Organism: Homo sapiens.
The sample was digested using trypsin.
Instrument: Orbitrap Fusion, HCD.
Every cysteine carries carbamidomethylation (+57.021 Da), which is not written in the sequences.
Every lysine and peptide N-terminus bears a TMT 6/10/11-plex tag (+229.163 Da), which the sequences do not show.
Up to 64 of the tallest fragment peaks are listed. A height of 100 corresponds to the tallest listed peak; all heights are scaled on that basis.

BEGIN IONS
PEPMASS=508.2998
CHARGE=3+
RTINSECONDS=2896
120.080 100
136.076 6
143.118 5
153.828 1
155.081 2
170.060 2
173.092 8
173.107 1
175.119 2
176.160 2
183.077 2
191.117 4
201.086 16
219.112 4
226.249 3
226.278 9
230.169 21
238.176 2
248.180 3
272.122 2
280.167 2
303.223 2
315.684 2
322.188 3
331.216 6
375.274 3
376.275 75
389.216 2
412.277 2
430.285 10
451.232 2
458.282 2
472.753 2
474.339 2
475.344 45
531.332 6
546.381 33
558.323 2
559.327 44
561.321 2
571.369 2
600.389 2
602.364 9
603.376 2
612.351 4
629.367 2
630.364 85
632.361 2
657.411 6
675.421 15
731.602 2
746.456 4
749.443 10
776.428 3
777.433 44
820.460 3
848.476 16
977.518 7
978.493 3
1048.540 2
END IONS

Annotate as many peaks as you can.
imm F	120.08
int. EA-CO	173.09
int. EA-H2O	183.08
int. AF-CO	191.12
int. EA	201.09
int. AF	219.11
tag ion	230.17
y(2)^2	238.18
int. AEA	272.12
a(1)	303.22
b(1)	331.22
y(1)	376.28
b(2)-H2O	412.28
b(2)	430.29
y(2)	475.34
a(3)	531.33
y(3)	546.38
b(3)	559.33
b(4)-H2O	612.35
b(4)	630.36
y(4)-H2O	657.41
y(4)	675.42
y(5)	746.46
a(5)	749.44
b(5)	777.43
b(6)	848.48
b(7)	977.52
b(8)	1048.54

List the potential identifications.
  TVEAFAEAVK (99%)

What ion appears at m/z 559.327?
m/z 559.327 = b(3); the first 3 residues (TVE), charge 1+.

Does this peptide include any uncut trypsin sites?
Zero.

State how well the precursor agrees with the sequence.
The error is -2.1 ppm relative to the theoretical m/z of 508.3009.